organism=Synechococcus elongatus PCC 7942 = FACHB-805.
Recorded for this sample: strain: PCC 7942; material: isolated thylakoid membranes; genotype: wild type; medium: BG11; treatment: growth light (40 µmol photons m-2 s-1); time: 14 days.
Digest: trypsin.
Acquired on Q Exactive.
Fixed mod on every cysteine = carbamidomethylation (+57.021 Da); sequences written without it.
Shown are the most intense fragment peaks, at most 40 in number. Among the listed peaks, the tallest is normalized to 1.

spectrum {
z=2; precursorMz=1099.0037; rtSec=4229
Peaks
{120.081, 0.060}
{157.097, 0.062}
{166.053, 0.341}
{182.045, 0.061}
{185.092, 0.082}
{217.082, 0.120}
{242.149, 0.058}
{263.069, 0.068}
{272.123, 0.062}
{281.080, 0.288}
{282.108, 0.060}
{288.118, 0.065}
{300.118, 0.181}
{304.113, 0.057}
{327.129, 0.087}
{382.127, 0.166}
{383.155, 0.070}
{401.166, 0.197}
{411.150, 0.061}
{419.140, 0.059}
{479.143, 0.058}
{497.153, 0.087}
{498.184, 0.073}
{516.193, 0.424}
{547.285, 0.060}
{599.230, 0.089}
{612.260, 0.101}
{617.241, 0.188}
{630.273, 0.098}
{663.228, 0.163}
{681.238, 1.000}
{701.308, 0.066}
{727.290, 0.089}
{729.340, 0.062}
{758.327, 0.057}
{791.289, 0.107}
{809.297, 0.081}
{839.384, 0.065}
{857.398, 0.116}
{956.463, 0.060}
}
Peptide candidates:
#1 VDGATGEVAGVFTAIQPSDTDM[Oxidation] (99%)
Error: +1.6 ppm
Matched intensity: 86%
Backbone bonds with an ion: 11 of 21
From protein: Photosystem II extrinsic protein O (psbO, P11472)
Position in protein: 233-254
Organism: Synechococcus elongatus
Residues the ladder does not order: V1-G3, A4-E7, A9-G10, F12-I15, P17-S18
Fragment annotation:
y6	681.238
PSDTD internal	516.193
y1	166.053
y2	281.080
PSDT internal	401.166
y6-CH4SO	617.241
PSD internal	300.118
y3	382.127
y6-H2O	663.228
y2-CH4SO	217.082
b10	857.398
y7-H2O	791.289
b7-H2O	612.260
b7	630.273
y4	497.153
PS internal	185.092
y7	809.297
y2-H2O	263.069
TGE internal	288.118
b10-H2O	839.384
b8	729.340
b3	272.123
GV internal	157.097
PSD-H2O internal	282.108
b11	956.463
imm. F	120.081
SDTD internal	419.140
y4-H2O	479.143
IQ internal	242.149
SDT internal	304.113